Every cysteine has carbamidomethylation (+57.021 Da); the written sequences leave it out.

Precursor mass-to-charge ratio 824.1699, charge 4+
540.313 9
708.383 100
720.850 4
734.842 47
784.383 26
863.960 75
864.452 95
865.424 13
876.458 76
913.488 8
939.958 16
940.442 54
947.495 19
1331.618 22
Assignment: SMVEWHGIPFFHVPVDPKDKAPAFAEVSR
Confidence in the match: fairly confident
Formula: C154H225N39O40S
Theoretical neutral mass: 3292.6492 Da
Precursor mass error: +0.4 ppm
Species: Pseudomonas putida
Observed mass: 3292.650 Da
Fragment ions: 708.383 is y13^2+ | 876.458 is y8 | 863.960 is y16^2+ | 940.442 is b8 | 734.842 is b12^2+ | 784.383 is b13^2+ | 1331.618 is b11 | 947.495 is y9 | 939.958 is b16^2+ | 540.313 is PKDKA internal | 913.488 is y17^2+

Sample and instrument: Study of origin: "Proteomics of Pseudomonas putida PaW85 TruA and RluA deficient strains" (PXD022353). In terms of species, the sample is from Pseudomonas putida KT2440. Experimental condition: strain: PaW85 (KT2440 isogenic); material: whole cells; genotype: wild type; medium: M9 glucose + casamino acids; time: mid-log phase. Digest: trypsin. Instrument: LTQ Orbitrap XL.